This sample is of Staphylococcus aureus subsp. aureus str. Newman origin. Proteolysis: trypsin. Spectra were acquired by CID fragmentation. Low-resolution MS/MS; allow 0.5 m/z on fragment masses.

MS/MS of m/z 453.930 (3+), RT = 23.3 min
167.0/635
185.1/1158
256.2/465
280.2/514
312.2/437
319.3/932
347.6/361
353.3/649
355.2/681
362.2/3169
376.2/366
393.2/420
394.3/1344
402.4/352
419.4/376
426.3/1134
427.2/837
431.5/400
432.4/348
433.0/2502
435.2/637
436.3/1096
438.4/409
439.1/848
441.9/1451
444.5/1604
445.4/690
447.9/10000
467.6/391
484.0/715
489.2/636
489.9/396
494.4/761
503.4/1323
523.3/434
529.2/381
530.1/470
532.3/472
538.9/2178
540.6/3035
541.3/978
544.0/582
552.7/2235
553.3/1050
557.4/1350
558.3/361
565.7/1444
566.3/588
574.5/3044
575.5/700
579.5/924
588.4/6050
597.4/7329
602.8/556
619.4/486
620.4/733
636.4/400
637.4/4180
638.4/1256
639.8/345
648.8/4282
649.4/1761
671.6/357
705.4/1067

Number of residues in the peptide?
11 amino acid residues.

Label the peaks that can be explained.
185.1 y1 +R[Label:13C(6)15N(4)]
256.2 y2 +A
355.2 y3 +V
426.3 y4 +A
637.4 y6 +PN
319.3 y6²⁺
484.0 y8²⁺ +YR[Label:13C(6)15N(4)]
540.6 y9²⁺ +N
597.4 y10²⁺ +L
280.2 b2 +R[Label:13C(6)15N(4)]L
394.3 b3 +N
557.4 b4 +Y
362.2 b5²⁺ +R[Label:13C(6)15N(4)]
503.4 b8²⁺ +PNA
588.4 b10²⁺ +VA
705.4 b5-H2O
579.5 b10-H2O²⁺
447.9 parent-H2O³⁺
558.3 b4 iso1
638.4 y6 iso1

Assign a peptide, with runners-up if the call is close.
R[Label:13C(6)15N(4)]LNYR[Label:13C(6)15N(4)]PNAVAR[Label:13C(6)15N(4)] - 99%

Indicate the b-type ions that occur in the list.
b2, b3, b4, b5, b8 and b10.

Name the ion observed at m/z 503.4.
Peak at m/z 503.4, assigned b8²⁺: the first 8 residues (RLNYRPNA), charge 2+.